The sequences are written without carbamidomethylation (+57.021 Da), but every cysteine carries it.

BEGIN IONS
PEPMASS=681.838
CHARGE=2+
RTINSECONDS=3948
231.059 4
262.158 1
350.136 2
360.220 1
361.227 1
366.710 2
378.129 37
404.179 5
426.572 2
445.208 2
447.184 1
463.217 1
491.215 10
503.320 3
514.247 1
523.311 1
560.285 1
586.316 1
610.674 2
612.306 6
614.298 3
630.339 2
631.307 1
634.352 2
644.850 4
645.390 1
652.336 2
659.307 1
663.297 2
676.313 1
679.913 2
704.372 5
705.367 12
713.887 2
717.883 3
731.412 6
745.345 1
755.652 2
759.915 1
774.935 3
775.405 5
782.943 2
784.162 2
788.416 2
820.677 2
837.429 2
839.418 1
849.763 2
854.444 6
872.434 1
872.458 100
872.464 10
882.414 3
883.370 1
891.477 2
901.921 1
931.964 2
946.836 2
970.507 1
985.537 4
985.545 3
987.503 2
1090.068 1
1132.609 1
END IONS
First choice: DDFLPANT[Dehydrated]FVNK
Conf.: 0.85
Runners-up: something else, probability 0.15
Molecular formula: C63H91N15O19
Calculated monoisotopic mass: 1361.6616 Da
Intensity explained: 30%
Cleavages seen: 6 of 11
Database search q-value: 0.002
Neutral mass: 1361.661 Da
Stretches of unproven order: N7-F9, V10-K12
Assigned peaks:
378.129: b3
872.464: y8
491.215: b4
854.444: y8-H2O
775.405: y7
704.372: y6
231.059: b2
985.545: y9
350.136: a3
631.307: a6
463.217: a4
659.307: b6
360.220: y3
1132.609: y10

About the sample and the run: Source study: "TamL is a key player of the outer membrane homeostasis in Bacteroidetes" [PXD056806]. Biological source: Flavobacterium johnsoniae. Proteolysis: trypsin. Note that the instrument was timsTOF Pro.